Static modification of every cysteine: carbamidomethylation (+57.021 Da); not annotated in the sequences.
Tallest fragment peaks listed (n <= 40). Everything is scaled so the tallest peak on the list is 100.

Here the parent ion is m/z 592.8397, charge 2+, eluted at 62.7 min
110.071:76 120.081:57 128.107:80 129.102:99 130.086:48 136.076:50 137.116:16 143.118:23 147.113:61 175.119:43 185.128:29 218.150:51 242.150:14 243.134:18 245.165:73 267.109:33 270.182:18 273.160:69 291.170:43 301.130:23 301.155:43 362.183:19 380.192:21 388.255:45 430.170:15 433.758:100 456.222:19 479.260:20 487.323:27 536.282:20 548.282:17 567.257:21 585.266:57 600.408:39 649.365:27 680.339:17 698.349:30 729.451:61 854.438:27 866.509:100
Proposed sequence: [Acetyl]-LYHELVGLAK (0.99)
Modifications: acetylation on the N-terminus | Molecular formula: C56H89N13O15 | Mass error: +4.0 ppm | Share of listed intensity explained: 79% | From protein: Rho GTPase-activating protein 45 (ARHGAP45, Q92619) | Taxon: Homo sapiens | Precursor neutral mass: 1183.665 Da | Order taken from the database: L1-Y2
Annotation:
110.071 76 imm. H
120.081 57 ?
128.107 80 a1
129.102 99 y1-H2O
130.086 48 y1-NH3
136.076 50 imm. Y
137.116 16 ?
143.118 23 ?
147.113 61 y1
175.119 43 ?
185.128 29 int LA
218.150 51 y2
242.150 14 int GLA
243.134 18 int EL
245.165 73 ?
267.109 33 int HE
270.182 18 int LVG
273.160 69 ?
291.170 43 a2
301.130 23 int YH
301.155 43 b2-H2O
362.183 19 int HEL-H2O
380.192 21 int HEL
388.255 45 y4
430.170 15 int YHE
433.758 100 y8^2+
456.222 19 b3
479.260 20 int HELV
487.323 27 y5
536.282 20 ?
548.282 17 ?
567.257 21 b4-H2O
585.266 57 b4
600.408 39 y6
649.365 27 ?
680.339 17 b5-H2O
698.349 30 b5
729.451 61 y7
854.438 27 b7
866.509 100 y8

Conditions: Organism of origin: Homo sapiens. The sample: clinical group: histologically normal; time: adult; material: B cells; extract: SDS-PAGE gel protein fractionation; method: gel fractionation, LTQ Orbitrap Elite; fraction: 04. Protein cleavage by trypsin. Fragmentation used: HCD.